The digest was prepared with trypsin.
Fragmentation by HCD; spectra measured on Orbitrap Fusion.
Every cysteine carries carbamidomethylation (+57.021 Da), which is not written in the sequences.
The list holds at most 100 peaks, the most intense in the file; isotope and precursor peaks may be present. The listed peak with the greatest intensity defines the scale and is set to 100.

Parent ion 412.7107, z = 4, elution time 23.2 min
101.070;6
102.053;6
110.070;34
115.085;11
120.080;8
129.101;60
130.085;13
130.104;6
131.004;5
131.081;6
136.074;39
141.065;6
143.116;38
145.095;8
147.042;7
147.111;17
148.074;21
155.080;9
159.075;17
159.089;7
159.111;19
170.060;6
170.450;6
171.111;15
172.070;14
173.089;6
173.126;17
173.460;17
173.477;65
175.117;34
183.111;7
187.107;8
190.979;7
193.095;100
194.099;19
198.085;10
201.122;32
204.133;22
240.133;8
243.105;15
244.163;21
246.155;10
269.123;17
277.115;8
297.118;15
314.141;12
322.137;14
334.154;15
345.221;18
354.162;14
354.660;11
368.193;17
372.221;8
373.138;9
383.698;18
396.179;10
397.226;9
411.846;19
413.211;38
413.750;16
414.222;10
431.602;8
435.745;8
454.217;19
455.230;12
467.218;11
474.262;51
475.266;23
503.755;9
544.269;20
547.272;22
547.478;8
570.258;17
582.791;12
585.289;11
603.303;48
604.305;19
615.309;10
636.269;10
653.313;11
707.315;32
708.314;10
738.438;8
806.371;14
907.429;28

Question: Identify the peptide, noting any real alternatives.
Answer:
1. AVGNAAASVTVHDNHGK [0.99]

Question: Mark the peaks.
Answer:
mz,ion
110.070,immonium H
129.101,y1-H2O
130.085,y1-NH3
130.104,y1-H2O+i
143.116,a2
147.111,y1
171.111,b2
187.107,y2-NH3
204.133,y2
243.105,int(GNA)
277.115,y5-NH3^2
314.141,int(GNAA)
354.162,y6^2
354.660,y6^2+i
396.179,b5-NH3
454.217,y8^2
455.230,y4
467.218,b6-NH3
503.755,y9^2
547.272,y10^2
570.258,y5
582.791,y11^2
707.315,y6
708.314,y6+i
806.371,y7
907.429,y8

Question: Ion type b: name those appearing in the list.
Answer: b2.

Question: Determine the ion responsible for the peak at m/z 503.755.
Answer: The ion observed at m/z 503.755 is y9^2. It represents the last 9 residues (VTVHDNHGK), charge 2+.

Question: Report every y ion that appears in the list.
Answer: y1, y2, y4, y5, y6, y7, y8, y9, y10 and y11.